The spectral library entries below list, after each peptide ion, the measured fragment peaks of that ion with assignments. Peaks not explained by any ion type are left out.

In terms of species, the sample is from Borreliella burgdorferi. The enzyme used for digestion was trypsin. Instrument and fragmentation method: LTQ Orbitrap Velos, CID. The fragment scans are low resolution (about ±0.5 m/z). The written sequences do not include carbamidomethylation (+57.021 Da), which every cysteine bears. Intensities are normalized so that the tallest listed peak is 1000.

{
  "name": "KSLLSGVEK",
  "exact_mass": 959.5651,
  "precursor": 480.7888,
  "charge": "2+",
  "moz": [432.36, 472.10, 519.21, 520.24, 632.34, 633.32, 685.40, 745.52, 746.48, 796.47, 832.47, 833.56],
  "ab": [22, 1000, 86, 22, 74, 32, 23, 136, 54, 17, 548, 189],
  "ion": ["y4", "parent-H2O^2", "y5", "y5 13C", "y6", "y6 13C", "b7", "y7", "y7 13C", "b8-H2O", "y8", "y8 13C"]
}
How sure: 0.99

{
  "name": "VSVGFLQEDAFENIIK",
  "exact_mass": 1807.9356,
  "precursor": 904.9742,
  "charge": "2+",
  "moz": [373.33, 487.39, 616.60, 763.55, 811.89, 834.51, 842.55, 855.63, 860.40, 861.52, 896.13, 949.53, 950.51, 1078.47, 1079.57, 1206.68, 1207.67, 1319.75, 1320.77, 1523.90, 1524.92],
  "ab": [179, 204, 210, 348, 734, 397, 186, 216, 216, 145, 625, 780, 153, 1000, 229, 962, 488, 911, 360, 183, 192],
  "ion": ["y3", "y4", "y5", "y6", "y14^2", "y7", "b8-H2O", "y15^2", "b8", "b8 13C", "parent-H2O^2", "y8", "y8 13C", "y9", "y9 13C", "y10", "y10 13C", "y11", "y11 13C", "y13", "y13 13C"]
}
How sure: 0.99